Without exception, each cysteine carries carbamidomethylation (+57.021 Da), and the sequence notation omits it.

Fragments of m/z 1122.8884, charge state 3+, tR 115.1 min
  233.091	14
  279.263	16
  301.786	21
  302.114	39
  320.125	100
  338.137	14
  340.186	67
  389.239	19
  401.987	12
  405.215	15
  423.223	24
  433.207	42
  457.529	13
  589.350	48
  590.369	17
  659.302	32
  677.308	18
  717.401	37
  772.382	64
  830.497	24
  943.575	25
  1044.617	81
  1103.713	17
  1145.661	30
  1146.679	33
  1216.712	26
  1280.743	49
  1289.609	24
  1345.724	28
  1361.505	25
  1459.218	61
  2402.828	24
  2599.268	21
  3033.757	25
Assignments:
- y3+ +LEK, 389.239
- y5+ +SL, 589.350
- y6+ +Q, 717.401
- y7+ +L, 830.497
- y8+ +L, 943.575
- y9+ +T, 1044.617
- y10+ +T, 1145.661
- y11+ +A, 1216.712
- y12+ +E, 1345.724
- b3+ +YSS, 338.137
- b6+ +IPE, 677.308
- b2-H2O+, 233.091
- b3-H2O+, 320.125
- b4-H2O+, 433.207
- b6-H2O+, 659.302
- b7-H2O+, 772.382
- IPE internal, 340.186
Suggested sequence: YSSIPEIPSPADLSQM[+15.9949]DSSEATTLLQSLLEK
Reliability: probable
Chemical formula: C145H236N34O55S
Monoisotopic mass: 3365.6436 Da
Error: -0.1 ppm
Intensity explained: 61%
Bonds covered: 11 of 30
Source protein: BCAS2 protein (SMACR_03234, A0A8S8ZWN6)
Species: Sordaria macrospora
Measured neutral mass: 3365.643 Da
Order not fixed by the main ion series: Y1-S3, I4-E6, I7-S19, S27-L28, L29-K31

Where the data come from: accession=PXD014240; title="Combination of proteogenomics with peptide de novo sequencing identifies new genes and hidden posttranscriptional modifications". The sample material stems from Sordaria macrospora. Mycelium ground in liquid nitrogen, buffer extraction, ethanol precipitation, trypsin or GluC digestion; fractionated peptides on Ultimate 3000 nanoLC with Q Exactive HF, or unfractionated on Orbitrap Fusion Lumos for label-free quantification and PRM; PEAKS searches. Conditions of this sample: strain: R19027 (wild type); genotype: wild type; genome: PRJNA391581; material: mycelium; time: 7 days; medium: BMM liquid medium; method: trypsin digestion, pH 8. Protease for the digest: trypsin.